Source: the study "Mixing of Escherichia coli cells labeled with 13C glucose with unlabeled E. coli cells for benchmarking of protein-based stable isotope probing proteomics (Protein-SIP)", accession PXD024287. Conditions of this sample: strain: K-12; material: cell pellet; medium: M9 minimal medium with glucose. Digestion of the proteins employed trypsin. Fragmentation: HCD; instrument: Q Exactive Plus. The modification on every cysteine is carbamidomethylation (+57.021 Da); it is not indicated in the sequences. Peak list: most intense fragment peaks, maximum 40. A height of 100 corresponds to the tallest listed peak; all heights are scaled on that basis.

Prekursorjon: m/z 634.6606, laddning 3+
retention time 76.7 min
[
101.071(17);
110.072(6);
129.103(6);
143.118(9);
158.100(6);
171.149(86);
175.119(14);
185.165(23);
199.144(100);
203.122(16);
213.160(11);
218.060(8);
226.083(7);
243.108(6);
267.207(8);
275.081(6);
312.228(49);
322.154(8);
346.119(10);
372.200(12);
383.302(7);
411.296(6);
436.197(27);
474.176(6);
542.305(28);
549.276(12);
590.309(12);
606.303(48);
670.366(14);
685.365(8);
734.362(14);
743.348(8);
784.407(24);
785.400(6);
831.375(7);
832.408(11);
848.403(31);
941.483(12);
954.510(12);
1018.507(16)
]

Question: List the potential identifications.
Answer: VVIVGCGAQGLNQGLNM(ox)R (99%)

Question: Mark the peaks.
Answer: b2+ (199.144); a2+ (171.149); b3+ (312.228); y5+ (606.303); y7+ (848.403); y5-CH4SO+ (542.305); y3+ (436.197); y7-CH4SO+ (784.407); internal VI-CO (185.165); Imm-Q (101.071); y9+ (1018.507); y6+ (734.362); y1+ (175.119); y6-CH4SO+ (670.366); y3-CH4SO+ (372.200); y9-CH4SO+ (954.510); b10+ (941.483); y4+ (549.276); internal VI (213.160); internal GCGA (346.119); y2+ (322.154); internal GC (218.060); b7+ (685.365); y7-NH3+ (831.375); a4+ (383.302); internal GCG (275.081); b4+ (411.296); internal NQ (243.108)